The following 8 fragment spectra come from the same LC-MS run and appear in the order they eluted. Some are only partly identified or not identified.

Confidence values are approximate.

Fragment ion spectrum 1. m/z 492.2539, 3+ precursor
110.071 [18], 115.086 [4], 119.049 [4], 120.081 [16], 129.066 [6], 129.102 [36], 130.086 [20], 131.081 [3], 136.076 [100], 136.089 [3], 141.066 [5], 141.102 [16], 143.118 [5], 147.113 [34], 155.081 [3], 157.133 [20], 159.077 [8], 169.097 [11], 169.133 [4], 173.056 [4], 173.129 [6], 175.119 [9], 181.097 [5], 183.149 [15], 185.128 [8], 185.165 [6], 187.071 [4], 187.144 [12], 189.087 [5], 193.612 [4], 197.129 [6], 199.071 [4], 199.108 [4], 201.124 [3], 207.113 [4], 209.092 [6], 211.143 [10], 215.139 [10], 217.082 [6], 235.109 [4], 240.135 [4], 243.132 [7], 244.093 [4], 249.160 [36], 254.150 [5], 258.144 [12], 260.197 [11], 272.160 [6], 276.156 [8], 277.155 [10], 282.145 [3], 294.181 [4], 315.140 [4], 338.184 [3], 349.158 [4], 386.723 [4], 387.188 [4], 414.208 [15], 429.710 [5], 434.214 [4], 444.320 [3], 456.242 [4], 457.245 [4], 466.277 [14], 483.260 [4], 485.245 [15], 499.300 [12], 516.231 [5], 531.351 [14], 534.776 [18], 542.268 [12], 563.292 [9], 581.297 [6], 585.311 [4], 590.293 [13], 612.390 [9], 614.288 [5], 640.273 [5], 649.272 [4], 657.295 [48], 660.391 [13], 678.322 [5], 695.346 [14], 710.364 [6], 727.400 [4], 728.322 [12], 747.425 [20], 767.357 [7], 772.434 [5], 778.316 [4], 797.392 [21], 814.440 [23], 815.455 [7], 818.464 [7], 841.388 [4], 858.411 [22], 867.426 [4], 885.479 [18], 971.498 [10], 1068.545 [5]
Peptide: (carb)-RDVAGDASESALLK (confidence 85%)
Peaks accounted for:
657.295 → b6
129.102 → y1-18
147.113 → y1
130.086 → y1-17
747.425 → y7
485.245 → b4
414.208 → b3
531.351 → y5
660.391 → y6
187.144 → y3(2+)
542.268 → b5
728.322 → b7
260.197 → y2
243.132 → b4(2+)
818.464 → y8
272.160 → internal-SAL
516.231 → b10(2+)
640.273 → b6-17
254.150 → internal-SAL-18
244.093 → internal-AGD
315.140 → b2
444.320 → y4

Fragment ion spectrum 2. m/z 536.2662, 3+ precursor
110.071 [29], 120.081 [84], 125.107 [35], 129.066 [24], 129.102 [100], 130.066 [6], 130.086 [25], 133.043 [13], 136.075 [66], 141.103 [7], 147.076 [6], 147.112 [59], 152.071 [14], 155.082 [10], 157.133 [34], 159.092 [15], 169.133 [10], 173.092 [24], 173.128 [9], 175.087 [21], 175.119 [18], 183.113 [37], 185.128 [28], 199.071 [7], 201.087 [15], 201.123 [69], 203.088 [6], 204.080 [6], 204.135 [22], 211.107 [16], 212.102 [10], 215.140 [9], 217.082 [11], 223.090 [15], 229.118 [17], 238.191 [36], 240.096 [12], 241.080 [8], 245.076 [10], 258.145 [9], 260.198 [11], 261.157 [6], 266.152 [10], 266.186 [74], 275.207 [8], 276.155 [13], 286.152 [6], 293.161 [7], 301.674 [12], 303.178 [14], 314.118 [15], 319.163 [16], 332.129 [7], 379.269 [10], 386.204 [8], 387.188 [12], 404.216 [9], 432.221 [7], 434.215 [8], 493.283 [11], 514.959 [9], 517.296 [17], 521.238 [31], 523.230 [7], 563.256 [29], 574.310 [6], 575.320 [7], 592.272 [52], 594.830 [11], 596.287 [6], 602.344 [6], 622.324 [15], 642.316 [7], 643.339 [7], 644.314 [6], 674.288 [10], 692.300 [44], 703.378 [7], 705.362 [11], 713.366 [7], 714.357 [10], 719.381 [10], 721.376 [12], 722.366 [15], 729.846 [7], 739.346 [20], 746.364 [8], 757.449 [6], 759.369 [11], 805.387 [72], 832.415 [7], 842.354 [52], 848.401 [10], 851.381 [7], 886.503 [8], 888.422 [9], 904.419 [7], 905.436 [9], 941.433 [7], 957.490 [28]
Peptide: YNRPVEEW(ox)LQEK (confidence 45%); or YNRP(ox)VEEWLQEK (confidence 25%)
These differ only in where the modification sits.
Peaks accounted for, taking the likeliest candidate:
129.102 → y1-18
136.075 → Imm-Y
147.112 → y1
130.086 → y1-17
517.296 → y4
159.092 → Imm-W
722.366 → y11(2+)
276.155 → y2
387.188 → y3-17
759.369 → b6
848.401 → y6
719.381 → y5
888.422 → b7
404.216 → y3
258.145 → y2-18
386.204 → y3-18
434.215 → b3
713.366 → y11-18(2+)
130.066 → y2-17(2+)

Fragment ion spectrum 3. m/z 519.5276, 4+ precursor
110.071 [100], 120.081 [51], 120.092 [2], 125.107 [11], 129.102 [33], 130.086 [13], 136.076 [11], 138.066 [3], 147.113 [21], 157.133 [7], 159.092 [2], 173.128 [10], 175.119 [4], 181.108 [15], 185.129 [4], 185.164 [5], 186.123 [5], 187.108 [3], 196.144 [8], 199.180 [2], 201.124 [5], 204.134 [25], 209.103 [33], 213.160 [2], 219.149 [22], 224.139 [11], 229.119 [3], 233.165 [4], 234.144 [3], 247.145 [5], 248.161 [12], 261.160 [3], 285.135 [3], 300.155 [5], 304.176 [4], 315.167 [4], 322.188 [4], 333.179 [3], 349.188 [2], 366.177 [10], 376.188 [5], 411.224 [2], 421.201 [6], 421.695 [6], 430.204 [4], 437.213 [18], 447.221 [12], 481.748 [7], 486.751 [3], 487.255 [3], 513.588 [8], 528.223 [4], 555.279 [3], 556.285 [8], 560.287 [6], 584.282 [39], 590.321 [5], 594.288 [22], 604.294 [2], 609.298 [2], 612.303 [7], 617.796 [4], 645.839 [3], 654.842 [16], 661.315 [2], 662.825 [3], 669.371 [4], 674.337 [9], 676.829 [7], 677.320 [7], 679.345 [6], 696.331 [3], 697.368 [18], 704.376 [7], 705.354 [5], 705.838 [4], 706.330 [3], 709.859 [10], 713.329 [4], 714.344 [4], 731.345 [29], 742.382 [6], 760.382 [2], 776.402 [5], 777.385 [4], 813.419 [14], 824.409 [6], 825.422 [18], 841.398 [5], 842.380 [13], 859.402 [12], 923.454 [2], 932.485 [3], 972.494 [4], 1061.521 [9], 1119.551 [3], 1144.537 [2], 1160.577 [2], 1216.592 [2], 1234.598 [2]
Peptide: KM(ox)IKHALDFIQHFNEGK with an M+3 precursor (confidence 80%); or KMIKH(ox)ALDFIQHFNEGK with an M+3 precursor (confidence 20%)
These differ only in where the modification sits.
Peaks accounted for, taking the likeliest candidate:
110.071 → Imm-H
120.081 → Imm-F
209.103 → internal-HA
129.102 → y1-18
731.345 → y6
204.134 → y2
594.288 → y5
147.113 → y1
437.213 → internal-HALD
181.108 → internal-HA-28
813.419 → b13(2+)
842.380 → y7-17
130.086 → y1-17
447.221 → y4
859.402 → y7
709.859 → y12(2+)
366.177 → y6(2+)
674.337 → y11(2+)
157.133 → internal-AL-28
560.287 → y9(2+)
421.695 → y7-17(2+)
421.201 → y7-18(2+)
186.123 → y2-18
300.155 → internal-ALD
376.188 → internal-LDF
201.124 → internal-LD-28
841.398 → y7-18
233.165 → internal-FI-28
972.494 → y8
617.796 → y10(2+)
322.188 → internal-HAL
185.129 → internal-AL
713.329 → y6-18
315.167 → y3-18
528.223 → internal-HFNE
430.204 → y7(2+)
229.119 → internal-LD
333.179 → y3
187.108 → y2-17
487.255 → y8(2+) iso1
486.751 → y8(2+)
1119.551 → y9
285.135 → internal-HF
261.160 → internal-FI
1234.598 → y10
1216.592 → y10-18

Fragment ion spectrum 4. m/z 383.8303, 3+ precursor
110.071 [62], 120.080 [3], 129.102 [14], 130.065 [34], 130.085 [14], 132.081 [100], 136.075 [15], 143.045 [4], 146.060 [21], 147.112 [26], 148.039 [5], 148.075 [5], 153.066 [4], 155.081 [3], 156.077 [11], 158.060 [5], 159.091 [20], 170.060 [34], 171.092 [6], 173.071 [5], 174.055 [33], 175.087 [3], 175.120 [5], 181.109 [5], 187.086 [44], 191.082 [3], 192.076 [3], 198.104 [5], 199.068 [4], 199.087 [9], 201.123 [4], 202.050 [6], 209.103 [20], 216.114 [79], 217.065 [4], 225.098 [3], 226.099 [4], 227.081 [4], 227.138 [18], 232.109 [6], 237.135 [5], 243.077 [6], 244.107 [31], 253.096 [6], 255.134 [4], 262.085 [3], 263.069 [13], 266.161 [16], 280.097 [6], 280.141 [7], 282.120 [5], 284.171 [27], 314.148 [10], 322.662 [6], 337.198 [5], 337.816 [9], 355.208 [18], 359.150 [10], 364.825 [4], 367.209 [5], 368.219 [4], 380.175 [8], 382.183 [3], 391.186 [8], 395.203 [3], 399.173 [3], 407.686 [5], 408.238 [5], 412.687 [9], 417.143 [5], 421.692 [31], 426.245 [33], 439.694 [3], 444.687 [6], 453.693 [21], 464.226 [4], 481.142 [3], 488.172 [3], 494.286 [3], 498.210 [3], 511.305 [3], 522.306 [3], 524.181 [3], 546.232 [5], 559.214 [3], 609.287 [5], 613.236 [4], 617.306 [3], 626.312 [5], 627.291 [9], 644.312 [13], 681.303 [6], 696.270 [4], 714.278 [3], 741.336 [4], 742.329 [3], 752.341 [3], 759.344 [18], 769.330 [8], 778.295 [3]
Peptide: GWM(ox)DW(diox)AAHK (confidence 90%)
Peaks accounted for:
216.114 → a2
110.071 → Imm-H
426.245 → y4
244.107 → b2
421.692 → y7-64(2+)
284.171 → y2
147.112 → y1
453.693 → y7(2+)
159.091 → Imm-W
759.344 → y6
355.208 → y3
266.161 → y2-18
130.085 → y1-17
129.102 → y1-18
644.312 → y5
314.148 → y5-17(2+)
627.291 → y5-17
380.175 → y6(2+)
280.141 → internal-AAH
322.662 → y5(2+)
444.687 → y7-18(2+)
337.198 → y3-18
408.238 → y4-18
741.336 → y6-18
364.825 → y8(3+)
226.099 → b2-18
498.210 → internal-W(diox)AAH

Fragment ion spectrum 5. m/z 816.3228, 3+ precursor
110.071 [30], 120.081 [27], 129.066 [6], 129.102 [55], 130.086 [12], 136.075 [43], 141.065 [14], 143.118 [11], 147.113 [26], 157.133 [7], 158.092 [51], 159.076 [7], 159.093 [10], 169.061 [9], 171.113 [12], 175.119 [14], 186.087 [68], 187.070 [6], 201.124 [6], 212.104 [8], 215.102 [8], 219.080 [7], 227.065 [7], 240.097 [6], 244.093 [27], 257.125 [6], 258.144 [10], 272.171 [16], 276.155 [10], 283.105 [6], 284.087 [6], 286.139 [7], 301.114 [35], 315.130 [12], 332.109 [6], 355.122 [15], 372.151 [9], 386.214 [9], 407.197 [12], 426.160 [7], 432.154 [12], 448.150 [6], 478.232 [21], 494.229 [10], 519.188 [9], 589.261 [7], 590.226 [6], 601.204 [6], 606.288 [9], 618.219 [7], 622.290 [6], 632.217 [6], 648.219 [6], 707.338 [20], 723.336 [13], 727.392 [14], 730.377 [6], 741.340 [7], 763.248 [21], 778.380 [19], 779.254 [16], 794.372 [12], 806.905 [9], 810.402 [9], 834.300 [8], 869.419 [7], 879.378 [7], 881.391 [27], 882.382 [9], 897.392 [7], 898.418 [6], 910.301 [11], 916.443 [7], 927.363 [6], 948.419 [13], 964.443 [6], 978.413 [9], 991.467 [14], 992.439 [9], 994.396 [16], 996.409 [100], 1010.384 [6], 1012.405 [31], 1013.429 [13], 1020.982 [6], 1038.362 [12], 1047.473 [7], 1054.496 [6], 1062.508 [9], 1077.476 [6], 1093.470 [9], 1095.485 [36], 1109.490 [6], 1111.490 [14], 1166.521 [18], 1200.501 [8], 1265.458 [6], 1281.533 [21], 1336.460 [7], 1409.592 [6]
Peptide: NADMSEDM(ox)QQDAVDCATQAMEK (confidence 95%)
Peaks accounted for:
996.409 → y9
186.087 → b2
129.102 → y1-18
158.092 → a2
1095.485 → y10
301.114 → b3
881.391 → y8
244.093 → internal-QD
147.113 → y1
1281.533 → y12
478.232 → y4
763.248 → b7
707.338 → y6
778.380 → y7
1166.521 → y11
315.130 → internal-QDA
130.086 → y1-17
432.154 → b4
407.197 → y3
171.113 → internal-AV
1038.362 → b9
143.118 → internal-AV-28
910.301 → b8
276.155 → y2
258.144 → y2-18
169.061 → b2-17
978.413 → y9-18
606.288 → y5
519.188 → b5
372.151 → internal-QQD
215.102 → internal-VD
159.076 → internal-AD-28
219.080 → internal-MS
286.139 → internal-DAV
589.261 → y5-17
1077.476 → y10-18
332.109 → internal-SED
257.125 → internal-QQ
1409.592 → y13
187.070 → internal-AD
283.105 → b3-18
284.087 → b3-17
648.219 → b6

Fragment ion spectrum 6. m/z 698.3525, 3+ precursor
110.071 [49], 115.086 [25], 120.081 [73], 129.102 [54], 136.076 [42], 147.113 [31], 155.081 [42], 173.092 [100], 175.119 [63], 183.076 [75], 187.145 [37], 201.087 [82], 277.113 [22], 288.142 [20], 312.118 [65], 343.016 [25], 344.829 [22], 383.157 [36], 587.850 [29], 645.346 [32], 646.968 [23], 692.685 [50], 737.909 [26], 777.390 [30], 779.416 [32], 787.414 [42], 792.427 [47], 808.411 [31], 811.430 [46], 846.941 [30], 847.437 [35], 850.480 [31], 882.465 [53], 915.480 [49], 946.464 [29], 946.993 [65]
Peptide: EAEAAM(ox)FH(ox)RLLFEELVR (confidence 70%)
Peaks accounted for:
173.092 → a2
201.087 → b2
183.076 → b2-18
120.081 → Imm-F
312.118 → b3-18
946.993 → y15(2+)
175.119 → y1
882.465 → y14(2+)
692.685 → p-17(3+)
110.071 → Imm-H
792.427 → y6
811.430 → y12(2+)
383.157 → b4-18
847.437 → y13(2+) iso1
645.346 → y5
846.941 → y13(2+)
587.850 → y9(2+)
737.909 → y11(2+)

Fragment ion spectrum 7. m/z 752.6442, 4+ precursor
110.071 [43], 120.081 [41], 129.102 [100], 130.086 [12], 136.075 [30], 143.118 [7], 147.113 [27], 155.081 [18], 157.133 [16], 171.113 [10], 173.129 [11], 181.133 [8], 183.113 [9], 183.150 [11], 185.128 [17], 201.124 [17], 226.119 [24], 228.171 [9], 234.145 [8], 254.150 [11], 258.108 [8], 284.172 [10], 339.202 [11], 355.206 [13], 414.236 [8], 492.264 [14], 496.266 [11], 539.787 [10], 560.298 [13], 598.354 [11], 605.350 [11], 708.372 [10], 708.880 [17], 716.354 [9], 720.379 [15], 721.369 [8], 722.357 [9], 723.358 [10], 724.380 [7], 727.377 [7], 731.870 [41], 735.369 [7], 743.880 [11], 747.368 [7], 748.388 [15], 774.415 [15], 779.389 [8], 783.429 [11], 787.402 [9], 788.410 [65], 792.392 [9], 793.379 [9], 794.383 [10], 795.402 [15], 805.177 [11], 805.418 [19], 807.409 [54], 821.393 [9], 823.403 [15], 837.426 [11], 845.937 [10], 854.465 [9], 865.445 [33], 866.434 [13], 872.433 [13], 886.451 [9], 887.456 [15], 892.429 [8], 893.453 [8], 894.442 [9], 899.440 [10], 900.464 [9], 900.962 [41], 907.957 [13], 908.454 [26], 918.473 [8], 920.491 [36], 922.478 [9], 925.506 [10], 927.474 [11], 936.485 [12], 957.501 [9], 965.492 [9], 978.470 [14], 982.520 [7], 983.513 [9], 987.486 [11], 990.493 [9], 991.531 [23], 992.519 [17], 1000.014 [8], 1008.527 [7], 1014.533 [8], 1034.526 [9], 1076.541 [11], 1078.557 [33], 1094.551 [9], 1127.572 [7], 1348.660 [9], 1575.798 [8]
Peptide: unassigned

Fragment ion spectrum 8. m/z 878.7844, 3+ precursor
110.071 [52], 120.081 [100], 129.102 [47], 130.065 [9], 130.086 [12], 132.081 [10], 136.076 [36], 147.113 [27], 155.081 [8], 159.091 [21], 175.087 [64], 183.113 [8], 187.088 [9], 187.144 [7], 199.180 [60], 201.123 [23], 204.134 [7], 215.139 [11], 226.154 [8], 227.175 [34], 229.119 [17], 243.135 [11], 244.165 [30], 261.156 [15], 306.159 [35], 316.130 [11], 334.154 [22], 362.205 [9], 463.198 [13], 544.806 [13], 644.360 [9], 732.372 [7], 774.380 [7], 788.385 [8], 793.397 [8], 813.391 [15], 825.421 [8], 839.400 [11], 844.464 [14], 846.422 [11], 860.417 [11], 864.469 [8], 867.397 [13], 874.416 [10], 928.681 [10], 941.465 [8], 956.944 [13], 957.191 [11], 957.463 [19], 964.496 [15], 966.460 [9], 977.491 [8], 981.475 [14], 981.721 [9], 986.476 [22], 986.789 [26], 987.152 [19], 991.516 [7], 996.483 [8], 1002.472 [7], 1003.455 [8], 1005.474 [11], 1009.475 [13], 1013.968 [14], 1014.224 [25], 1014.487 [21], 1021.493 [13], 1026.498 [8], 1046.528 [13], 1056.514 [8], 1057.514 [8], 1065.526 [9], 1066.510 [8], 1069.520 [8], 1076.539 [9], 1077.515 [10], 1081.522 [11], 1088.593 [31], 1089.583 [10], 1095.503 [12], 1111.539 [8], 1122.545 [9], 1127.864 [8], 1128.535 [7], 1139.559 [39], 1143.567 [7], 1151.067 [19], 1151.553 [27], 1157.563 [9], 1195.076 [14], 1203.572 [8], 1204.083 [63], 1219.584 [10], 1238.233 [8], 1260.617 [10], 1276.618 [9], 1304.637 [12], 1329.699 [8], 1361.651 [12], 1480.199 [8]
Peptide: LLEGEEC(cam)RIGFGPSPFSLTEGLPK with an M+1 precursor (confidence 99%)
Peaks accounted for:
120.081 → Imm-F
1204.083 → y22(2+)
199.180 → a2
129.102 → y1-18
1139.559 → y21(2+)
227.175 → b2
1088.593 → y10
244.165 → y2
147.113 → y1
986.476 → b18-18(2+)
813.391 → b15-17(2+)
844.464 → y8
1195.076 → y22-18(2+)
1046.528 → y19(2+)
544.806 → y10(2+)
1304.637 → b11
130.086 → y1-17
1361.651 → b12
1260.617 → y23(2+)
1157.563 → b10
644.360 → y6
1329.699 → y13
226.154 → y2-18

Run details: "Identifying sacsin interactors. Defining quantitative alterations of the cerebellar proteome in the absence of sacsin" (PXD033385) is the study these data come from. Species listed for the study: Homo sapiens and Mus musculus. Conditions of this sample: strain: C57BL/6; material: cerebellum; genotype: wild type; extract: whole tissue lysate (8 M urea); method: Orbitrap Exploris 480. Peptides were produced with trypsin as the protease. Acquired with HCD fragmentation.